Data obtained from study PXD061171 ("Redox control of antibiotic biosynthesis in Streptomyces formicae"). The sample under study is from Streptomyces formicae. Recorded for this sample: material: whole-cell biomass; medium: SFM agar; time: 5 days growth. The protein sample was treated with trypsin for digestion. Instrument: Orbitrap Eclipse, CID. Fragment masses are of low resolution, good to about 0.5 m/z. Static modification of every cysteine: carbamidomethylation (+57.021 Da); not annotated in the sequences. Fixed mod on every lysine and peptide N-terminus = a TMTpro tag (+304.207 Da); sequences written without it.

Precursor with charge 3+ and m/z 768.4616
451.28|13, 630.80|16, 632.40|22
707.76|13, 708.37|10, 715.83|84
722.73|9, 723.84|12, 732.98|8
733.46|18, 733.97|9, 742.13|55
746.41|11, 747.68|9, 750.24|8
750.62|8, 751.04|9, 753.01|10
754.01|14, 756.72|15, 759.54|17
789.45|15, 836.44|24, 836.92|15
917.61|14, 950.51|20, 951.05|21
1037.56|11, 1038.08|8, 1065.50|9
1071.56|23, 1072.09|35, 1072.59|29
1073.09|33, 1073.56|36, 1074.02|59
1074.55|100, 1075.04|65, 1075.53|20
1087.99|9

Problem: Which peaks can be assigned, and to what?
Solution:
* 451.28 = y1
* 917.61 = y5
* 1074.02 = y6
* 708.37 = y9++
* 836.44 = y12++
* 951.05 = y14++
* 632.40 = b3
* 746.41 = b4
* 733.46 = b11-H2O++

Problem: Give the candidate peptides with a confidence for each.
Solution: VLDNAATQIRPLQQK
Conf.: firm

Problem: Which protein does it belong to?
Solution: GH18 domain-containing protein (KY5_6635, A0A291QJM9), residues 104 to 118.

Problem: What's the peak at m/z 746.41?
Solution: Ion b4 is the peak at m/z 746.41: the first 4 residues (VLDN), charge 1+.

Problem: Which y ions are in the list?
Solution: y1, y5, y6, y9, y12 and y14.